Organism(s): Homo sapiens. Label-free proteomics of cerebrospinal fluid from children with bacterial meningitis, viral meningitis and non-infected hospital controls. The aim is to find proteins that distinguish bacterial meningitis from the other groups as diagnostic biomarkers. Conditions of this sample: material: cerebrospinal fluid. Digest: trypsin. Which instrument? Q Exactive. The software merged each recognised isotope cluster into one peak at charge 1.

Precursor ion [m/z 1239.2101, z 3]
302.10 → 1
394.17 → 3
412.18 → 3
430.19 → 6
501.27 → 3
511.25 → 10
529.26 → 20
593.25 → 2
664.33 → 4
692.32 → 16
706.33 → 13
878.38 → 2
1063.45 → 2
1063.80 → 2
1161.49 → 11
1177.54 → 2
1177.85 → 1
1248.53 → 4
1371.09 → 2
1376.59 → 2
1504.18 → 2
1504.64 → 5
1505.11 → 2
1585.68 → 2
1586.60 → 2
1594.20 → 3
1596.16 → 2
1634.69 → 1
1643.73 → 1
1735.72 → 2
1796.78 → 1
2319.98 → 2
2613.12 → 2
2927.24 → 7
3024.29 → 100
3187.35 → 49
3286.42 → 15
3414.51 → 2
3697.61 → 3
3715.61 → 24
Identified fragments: no ion series assigned
Rank 1: unidentified
Measured neutral mass: 3714.608 Da